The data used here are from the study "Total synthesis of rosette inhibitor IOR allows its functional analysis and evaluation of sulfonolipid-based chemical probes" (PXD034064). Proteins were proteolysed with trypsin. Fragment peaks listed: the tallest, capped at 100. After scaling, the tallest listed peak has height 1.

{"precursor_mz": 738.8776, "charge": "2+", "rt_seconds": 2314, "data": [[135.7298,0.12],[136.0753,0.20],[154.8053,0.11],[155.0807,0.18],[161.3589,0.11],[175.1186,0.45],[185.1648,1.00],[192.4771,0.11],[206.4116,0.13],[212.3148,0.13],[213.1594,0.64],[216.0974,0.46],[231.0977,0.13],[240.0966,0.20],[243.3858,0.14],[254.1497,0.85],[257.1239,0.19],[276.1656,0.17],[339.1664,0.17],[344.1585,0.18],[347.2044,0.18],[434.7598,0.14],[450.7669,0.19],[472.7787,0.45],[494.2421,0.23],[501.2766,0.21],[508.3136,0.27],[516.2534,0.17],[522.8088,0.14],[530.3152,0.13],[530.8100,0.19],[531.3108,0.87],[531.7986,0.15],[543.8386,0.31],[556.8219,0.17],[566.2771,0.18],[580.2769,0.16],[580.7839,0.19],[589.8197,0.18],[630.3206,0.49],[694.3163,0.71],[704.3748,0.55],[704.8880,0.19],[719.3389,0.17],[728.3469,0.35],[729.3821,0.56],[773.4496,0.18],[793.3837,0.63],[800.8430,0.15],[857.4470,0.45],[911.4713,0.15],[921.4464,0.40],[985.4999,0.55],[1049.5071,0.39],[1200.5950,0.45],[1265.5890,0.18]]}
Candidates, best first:
  VLSQQQVEAM[+15.9949]ATR, 99%
PTMs: oxidation on M10; Calculated monoisotopic mass: 1475.7402 Da; Species: Salpingoeca rosetta; Order not shown by the fragments: V1-L2, S3-Q4, E8-A9
Assignments:
| m/z | ion |
|---|---|
| 175.1186 | y1 |
| 276.1656 | y2 |
| 347.2044 | y3 |
| 494.2421 | y4 |
| 694.3163 | y6 |
| 793.3837 | y7 |
| 921.4464 | y8 |
| 1049.5071 | y9 |
| 213.1594 | b2 |
| 501.2766 | y5-CH4SO |
| 630.3206 | y6-CH4SO |
| 857.4470 | y8-CH4SO |
| 985.4999 | y9-CH4SO |
| 516.2534 | y9-H2O++ |
| 580.2769 | y10-H2O++ |
| 1200.5950 | y11-CH4SO |
| 185.1648 | a2 |
| 344.1585 | SQQ internal |
| 580.7839 | y10-H2O++ M+1 |